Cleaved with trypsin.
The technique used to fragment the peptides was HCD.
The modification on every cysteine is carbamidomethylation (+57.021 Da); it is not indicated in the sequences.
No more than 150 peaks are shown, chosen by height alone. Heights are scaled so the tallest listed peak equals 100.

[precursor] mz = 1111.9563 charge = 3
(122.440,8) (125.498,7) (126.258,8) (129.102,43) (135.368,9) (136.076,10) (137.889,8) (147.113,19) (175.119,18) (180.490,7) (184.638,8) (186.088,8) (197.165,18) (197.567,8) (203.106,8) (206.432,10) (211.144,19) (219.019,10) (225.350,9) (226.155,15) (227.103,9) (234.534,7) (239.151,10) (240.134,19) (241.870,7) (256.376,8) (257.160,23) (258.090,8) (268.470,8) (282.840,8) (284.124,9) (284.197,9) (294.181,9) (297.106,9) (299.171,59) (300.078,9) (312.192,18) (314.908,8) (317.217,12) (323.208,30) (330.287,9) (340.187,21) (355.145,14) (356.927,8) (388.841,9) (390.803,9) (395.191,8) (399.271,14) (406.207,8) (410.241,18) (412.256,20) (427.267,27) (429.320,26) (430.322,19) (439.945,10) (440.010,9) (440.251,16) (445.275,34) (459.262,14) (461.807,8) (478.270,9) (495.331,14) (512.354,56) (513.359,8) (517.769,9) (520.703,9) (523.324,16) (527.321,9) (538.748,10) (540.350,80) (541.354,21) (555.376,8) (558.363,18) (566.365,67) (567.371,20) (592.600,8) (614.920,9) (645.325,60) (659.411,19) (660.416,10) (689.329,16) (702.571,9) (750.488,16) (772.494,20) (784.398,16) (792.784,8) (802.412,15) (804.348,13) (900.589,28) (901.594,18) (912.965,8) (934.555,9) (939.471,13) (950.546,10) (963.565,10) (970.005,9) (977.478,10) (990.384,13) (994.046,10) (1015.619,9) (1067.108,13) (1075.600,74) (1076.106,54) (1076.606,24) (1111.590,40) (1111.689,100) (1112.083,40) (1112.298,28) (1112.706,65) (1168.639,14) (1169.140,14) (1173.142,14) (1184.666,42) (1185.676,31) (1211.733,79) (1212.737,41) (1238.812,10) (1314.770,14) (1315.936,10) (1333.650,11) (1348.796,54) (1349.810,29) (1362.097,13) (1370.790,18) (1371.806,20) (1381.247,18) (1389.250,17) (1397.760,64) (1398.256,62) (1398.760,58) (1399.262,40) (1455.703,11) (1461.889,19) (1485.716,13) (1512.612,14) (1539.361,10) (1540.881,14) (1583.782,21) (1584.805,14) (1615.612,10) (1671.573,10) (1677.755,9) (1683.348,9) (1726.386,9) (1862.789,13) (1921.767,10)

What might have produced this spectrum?
KQGLLPLTFADPADYNKIHPVDKLTIQGLK
Conf.: almost certain, 99%

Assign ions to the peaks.
540.350 b5 | 1211.733 y11 | 1075.600 y19++ | 1397.760 y25++ | 1398.256 y25++ isotope | 645.325 PLTFAD internal | 299.171 QGL internal | 1398.760 y25++ 2nd isotope | 512.354 a5 | 1348.796 y12 | 1076.106 y19++ isotope | 129.102 y1-H2O | 1184.666 b11 | 1212.737 y11 isotope | 1399.262 y25++ 3rd isotope | 445.275 y4 | 1185.676 b11 isotope | 1349.810 y12 isotope | 900.589 y8 | 427.267 b4 | 1076.606 y19++ 2nd isotope | 257.160 b2 | 541.354 b5 isotope | 772.494 y7 | 412.256 QGLL internal | 1461.889 y13 | 659.411 y6 | 147.113 y1 | 211.144 LP internal | 240.134 b2-NH3 | 410.241 b4-NH3 | 558.363 y5 | 312.192 PLT internal | 901.594 y8 isotope | 1389.250 y25-NH3++ | 440.251 PVDK internal | 689.329 PADYNK internal | 523.324 b5-NH3 | 750.488 b7 | 1169.140 y21++ isotope | 1168.639 y21++ | 399.271 a4 | 459.262 PLTF internal | 317.217 y3 | 239.151 b2-H2O | 660.416 y6 isotope | 136.076 immonium Y | 1539.361 y28++ | 1015.619 y9 | 294.181 PLT-H2O internal | 284.124 ADP internal | 284.197 GLL internal | 513.359 a5 isotope | 406.207 YNK internal | 186.088 QG internal

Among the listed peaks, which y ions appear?
y1, y3, y4, y5, y6, y7, y8, y9, y11, y12, y13, y19, y21, y25 and y28.

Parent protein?
Aconitate hydratase, mitochondrial (ACO2, Q99798), residues 701 to 730.

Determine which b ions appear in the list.
b2, b4, b5, b7 and b11.

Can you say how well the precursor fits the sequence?
Computed m/z 1111.9572, giving -0.8 ppm error.